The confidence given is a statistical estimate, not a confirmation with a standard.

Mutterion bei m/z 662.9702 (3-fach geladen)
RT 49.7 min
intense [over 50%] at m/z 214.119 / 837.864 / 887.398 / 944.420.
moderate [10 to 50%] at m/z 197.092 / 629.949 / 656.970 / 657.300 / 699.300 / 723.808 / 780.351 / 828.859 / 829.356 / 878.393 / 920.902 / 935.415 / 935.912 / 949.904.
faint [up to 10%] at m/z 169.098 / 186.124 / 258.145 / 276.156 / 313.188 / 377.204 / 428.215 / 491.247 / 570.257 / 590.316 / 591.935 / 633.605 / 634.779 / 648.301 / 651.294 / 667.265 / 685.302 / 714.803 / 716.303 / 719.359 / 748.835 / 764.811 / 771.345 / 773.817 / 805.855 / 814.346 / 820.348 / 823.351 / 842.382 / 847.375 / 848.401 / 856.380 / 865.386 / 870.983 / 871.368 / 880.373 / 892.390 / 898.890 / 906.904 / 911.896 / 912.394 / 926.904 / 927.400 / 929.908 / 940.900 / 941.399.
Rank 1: VNVDIINFGEEEVNTEK with a calcium ion in place of two protons (+37.947 Da) (unlocalised) (fairly confident)
Interpreted peaks:
186.124: a2
197.092: b2-NH3
214.119: b2
258.145: y2-H2O
276.156: y2
313.188: b3
377.204: y3
428.215: b4
491.247: y4
590.316: y5
591.935: y15+++
629.949: y16+++
656.970: precursor-H2O+++
657.300: precursor-NH3+++
667.265: y11++
714.803: y12-H2O++
719.359: y6
723.808: y12++
771.345: y13-H2O++
780.351: y13++
828.859: y14-H2O++
829.356: y14-NH3++
837.864: y14++
848.401: y7
878.393: y15-H2O++
887.398: y15++
935.415: y16-H2O++
935.912: y16-NH3++
944.420: y16++

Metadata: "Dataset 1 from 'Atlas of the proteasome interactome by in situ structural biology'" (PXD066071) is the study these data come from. The analysed material came from Homo sapiens. Sample details: treatment: in situ SDA crosslinking with UV; fraction: SEC fraction 7. The proteins were cleaved with trypsin. The measurements were made on Orbitrap Eclipse.